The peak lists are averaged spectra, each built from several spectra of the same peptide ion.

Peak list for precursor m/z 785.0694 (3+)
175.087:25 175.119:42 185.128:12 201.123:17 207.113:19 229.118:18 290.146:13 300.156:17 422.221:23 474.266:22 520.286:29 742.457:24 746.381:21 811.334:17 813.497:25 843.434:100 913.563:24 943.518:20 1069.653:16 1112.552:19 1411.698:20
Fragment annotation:
843.434  y7
175.119  y1
520.286  y4
422.221  y7(2+)
746.381  y6
1411.698  b12
1112.552  b9
300.156  internal LAD
185.128  internal LA
First choice: EQINRGDWLLADVPPEPFTR (fairly confident, 90%)
Modifications: none
Formula: C106H161N29O32
Calculated mass: 2352.1862 Da
Share of listed intensity explained: 54%
Bond coverage: 6 of 19
From protein: Selenocysteine-specific elongation factor (selB, P14081)
Protein positions: 248-267
Protein's organism: Escherichia coli
Order not fixed by the main ion series: E1-L9, L10-D12, P15-E16, P17-T19

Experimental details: Sample origin: Escherichia coli. Fragmentation technique: HCD.